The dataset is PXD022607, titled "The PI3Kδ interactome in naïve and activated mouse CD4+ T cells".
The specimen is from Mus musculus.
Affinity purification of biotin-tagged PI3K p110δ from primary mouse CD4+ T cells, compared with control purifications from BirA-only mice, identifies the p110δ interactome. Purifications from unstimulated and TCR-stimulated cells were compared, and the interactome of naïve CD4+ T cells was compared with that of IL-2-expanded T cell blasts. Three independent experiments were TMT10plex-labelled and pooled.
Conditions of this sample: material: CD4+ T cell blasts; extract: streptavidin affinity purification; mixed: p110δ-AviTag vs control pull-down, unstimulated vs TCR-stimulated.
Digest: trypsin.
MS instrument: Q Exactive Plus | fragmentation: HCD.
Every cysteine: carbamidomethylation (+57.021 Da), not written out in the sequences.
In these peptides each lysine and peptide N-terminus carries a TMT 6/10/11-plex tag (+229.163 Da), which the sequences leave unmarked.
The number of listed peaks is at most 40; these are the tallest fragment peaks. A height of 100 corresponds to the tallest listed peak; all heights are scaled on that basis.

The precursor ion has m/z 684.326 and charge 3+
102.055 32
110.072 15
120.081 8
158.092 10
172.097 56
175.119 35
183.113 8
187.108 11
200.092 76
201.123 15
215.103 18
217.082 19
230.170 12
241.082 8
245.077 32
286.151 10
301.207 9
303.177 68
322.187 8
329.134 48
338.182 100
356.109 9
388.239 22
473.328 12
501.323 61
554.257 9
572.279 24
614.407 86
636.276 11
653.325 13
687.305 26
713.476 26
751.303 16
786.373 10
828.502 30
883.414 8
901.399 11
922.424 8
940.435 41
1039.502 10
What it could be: {"ASLLVDEEDVDAM(+15.99)DQR": "confident, 99%"}
Modifications: oxidation on M13 | Formula: C81[13C]4H140N21[15N]O34S | Monoisotopic mass: 2049.9728 Da | Intensity explained: 50% | Backbone bonds with an ion: 10 of 15 | Protein: Nuclear pore complex protein Nup98-Nup96 (Nup98, Q6PFD9) | Location: 996-1011 | Protein's organism: Mus musculus | Observed mass: 2049.956 Da | Order not fixed by the main ion series: E7-V10, A12-D14
Assigned peaks: y1 (175.119) | y2 (303.177) | y5 (636.276) | y6 (751.303) | b1 (301.207) | b2 (388.239) | b3 (501.323) | b4 (614.407) | b5 (713.476) | b6 (828.502) | y1-17 (158.092) | y2-17 (286.151) | y5-64 (572.279) | y6-64 (687.305) | y7-64 (786.373) | y8-64 (901.399) | a3 (473.328) | imm E (102.055) | whole tag (230.170)